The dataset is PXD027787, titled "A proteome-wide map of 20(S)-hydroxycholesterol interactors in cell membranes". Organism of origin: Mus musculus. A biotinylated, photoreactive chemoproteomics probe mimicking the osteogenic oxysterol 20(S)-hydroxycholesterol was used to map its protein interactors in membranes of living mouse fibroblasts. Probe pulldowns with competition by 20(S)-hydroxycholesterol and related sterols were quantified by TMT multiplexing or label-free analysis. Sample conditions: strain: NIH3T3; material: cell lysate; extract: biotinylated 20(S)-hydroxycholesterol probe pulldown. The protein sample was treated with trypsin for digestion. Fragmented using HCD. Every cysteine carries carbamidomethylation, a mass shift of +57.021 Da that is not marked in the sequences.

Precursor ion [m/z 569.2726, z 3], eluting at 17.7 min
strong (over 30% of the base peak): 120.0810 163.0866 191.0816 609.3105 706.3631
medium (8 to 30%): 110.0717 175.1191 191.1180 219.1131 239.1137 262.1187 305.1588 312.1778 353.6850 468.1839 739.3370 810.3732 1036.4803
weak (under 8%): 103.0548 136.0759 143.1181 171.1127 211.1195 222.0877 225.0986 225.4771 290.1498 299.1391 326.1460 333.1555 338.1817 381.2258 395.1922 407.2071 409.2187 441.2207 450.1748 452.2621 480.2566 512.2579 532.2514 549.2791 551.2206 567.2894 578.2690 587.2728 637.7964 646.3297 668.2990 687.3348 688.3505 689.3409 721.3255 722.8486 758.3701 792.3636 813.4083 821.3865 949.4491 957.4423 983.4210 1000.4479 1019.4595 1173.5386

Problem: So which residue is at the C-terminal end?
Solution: Arginine (R)

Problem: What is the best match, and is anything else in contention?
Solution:
1. [+43.0058]-FAAVTHSQDPPAEHR	good

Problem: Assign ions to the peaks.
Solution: 110.0717 [immonium H] | 120.0810 [immonium F] | 143.1181 [int AV-28] | 163.0866 [a1] | 171.1127 [int AV] | 175.1191 [y1] | 191.0816 [b1] | 211.1195 [int TH-28] | 225.0986 [int HS] | 239.1137 [int TH] | 262.1187 [b2] | 305.1588 [y5^2+] | 312.1778 [y2] | 326.1460 [int THS] | 333.1555 [b3] | 338.1817 [int VTH] | 353.6850 [y6^2+] | 395.1922 [int PPAE] | 409.2187 [int AVTH] | 441.2207 [y3] | 468.1839 [int HSQD] | 512.2579 [y4] | 532.2514 [int PPAEH] | 578.2690 [y10-18^2+] | 587.2728 [y10^2+] | 609.3105 [y5] | 637.7964 [y11^2+] | 687.3348 [y12^2+] | 688.3505 [y6-18] | 689.3409 [y6-17] | 706.3631 [y6] | 722.8486 [y13^2+] | 758.3701 [y14^2+] | 821.3865 [y7] | 949.4491 [y8] | 983.4210 [b9-17] | 1000.4479 [b9] | 1019.4595 [y9-17] | 1036.4803 [y9] | 1173.5386 [y10]

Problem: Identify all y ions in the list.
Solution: y1, y2, y3, y4, y5, y6, y7, y8, y9, y10, y11, y12, y13 and y14.